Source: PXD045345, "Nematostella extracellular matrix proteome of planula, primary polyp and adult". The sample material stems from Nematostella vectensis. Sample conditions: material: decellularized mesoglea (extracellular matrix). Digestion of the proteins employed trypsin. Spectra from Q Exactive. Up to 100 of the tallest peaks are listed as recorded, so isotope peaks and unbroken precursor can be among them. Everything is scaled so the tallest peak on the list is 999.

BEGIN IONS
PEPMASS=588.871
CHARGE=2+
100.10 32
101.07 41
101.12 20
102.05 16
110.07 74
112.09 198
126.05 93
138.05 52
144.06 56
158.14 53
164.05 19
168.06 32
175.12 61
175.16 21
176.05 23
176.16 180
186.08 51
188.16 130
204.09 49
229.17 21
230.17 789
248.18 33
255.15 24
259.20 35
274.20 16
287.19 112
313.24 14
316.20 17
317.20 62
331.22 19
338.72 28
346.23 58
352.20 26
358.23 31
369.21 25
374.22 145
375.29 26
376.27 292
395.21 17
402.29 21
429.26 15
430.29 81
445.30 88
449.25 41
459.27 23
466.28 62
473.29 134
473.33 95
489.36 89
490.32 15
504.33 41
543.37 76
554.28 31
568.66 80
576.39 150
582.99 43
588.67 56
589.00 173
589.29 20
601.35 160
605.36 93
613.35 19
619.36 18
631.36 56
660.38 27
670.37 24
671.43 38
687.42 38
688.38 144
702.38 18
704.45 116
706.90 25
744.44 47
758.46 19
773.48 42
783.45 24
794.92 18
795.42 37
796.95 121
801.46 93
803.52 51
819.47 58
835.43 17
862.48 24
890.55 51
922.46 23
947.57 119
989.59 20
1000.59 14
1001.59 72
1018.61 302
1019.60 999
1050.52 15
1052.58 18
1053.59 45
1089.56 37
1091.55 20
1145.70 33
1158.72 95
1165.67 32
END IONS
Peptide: [+229.1629]-GSVQSLK[+229.1629]
Probability: 0.99
Modified residues: a TMT 6/10/11-plex tag on the N-terminus and a TMT 6/10/11-plex tag on K7
Chemical formula: C46[13C]8H95N11[15N]2O15
Cleavages seen: 6 of 6
Source protein: Adenosylhomocysteinase (NEMVEDRAFT_v1g234207, A7RME1)
Position in protein: 230-236
Organism: Nematostella vectensis
Neutral mass: 1175.727 Da
Stretches of unproven order: none
Assignments: immonium Q 101.07, tag ion 230.17, a1 259.20, b1 287.19, a2 346.23, b2 374.22, y1 376.27, a3 445.30, b3 473.29, y2 489.36, y3 576.39, b4 601.35, a5 660.38, b5-H2O 670.37, y4-NH3 687.42, b5 688.38, y4 704.45, b6-H2O 783.45, b6 801.46, y5 803.52, y6 890.55